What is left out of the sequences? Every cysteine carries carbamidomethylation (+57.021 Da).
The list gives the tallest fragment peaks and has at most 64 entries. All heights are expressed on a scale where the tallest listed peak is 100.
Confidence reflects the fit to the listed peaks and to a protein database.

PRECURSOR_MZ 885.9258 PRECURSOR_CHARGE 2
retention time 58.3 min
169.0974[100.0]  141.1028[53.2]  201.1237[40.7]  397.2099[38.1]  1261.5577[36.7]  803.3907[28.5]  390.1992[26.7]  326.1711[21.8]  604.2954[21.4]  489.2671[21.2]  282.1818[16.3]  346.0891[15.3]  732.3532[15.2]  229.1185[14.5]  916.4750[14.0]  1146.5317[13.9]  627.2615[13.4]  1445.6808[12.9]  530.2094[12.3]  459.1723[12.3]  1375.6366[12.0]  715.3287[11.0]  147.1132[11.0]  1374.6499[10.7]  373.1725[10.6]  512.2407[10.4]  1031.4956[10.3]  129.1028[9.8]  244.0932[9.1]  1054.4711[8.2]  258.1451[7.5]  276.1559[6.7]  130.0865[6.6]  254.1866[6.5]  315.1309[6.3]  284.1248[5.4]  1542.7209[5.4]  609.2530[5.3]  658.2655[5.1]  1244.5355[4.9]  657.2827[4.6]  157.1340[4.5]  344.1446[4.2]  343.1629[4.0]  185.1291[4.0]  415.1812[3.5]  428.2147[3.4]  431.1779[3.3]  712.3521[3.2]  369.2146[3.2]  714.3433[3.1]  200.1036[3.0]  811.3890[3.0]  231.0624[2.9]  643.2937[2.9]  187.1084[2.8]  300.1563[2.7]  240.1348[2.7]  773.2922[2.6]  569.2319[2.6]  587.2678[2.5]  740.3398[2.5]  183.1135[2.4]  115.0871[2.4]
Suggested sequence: DLPAIDDDLAQDVNEK
Confidence: 0.99
Modifications: none; Intensity explained: 87%; Backbone bonds with an ion: 14 of 15; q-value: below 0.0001; Source protein: Trigger factor (tig, A0AAE6M8H5); Protein positions: 260-275; Measured neutral mass: 1769.837 Da; Order not fixed by the main ion series: D1-L2
Peak assignments:
m/z 147.1132: y1
m/z 276.1559: y2
m/z 390.1992: y3
m/z 489.2671: y4
m/z 604.2954: y5
m/z 732.3532: y6
m/z 803.3907: y7
m/z 916.4750: y8
m/z 1031.4956: y9
m/z 1146.5317: y10
m/z 1261.5577: y11
m/z 1374.6499: y12
m/z 1445.6808: y13
m/z 1542.7209: y14
m/z 229.1185: b2
m/z 326.1711: b3
m/z 397.2099: b4
m/z 129.1028: y1-H2O
m/z 130.0865: y1-NH3
m/z 258.1451: y2-H2O
m/z 373.1725: y3-NH3
m/z 587.2678: y5-NH3
m/z 714.3433: y6-H2O
m/z 715.3287: y6-NH3
m/z 1244.5355: y11-NH3
m/z 201.1237: a2
m/z 369.2146: a4
m/z 141.1028: int. PA-CO
m/z 157.1340: int. AI-CO
m/z 169.0974: int. PA
m/z 185.1291: int. AI
m/z 200.1036: int. AQ
m/z 231.0624: int. DD
m/z 244.0932: int. QD
m/z 282.1818: int. LPA
m/z 300.1563: int. AID
m/z 315.1309: int. AQD
m/z 343.1629: int. QDV
m/z 344.1446: int. IDD
m/z 346.0891: int. DDD
m/z 415.1812: int. AIDD
m/z 428.2147: int. DLAQ
m/z 459.1723: int. IDDD
m/z 627.2615: int. PAIDDD

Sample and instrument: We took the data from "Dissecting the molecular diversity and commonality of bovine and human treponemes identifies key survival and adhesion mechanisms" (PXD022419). Digestion of the proteins employed trypsin. The measurements were made on Q Exactive.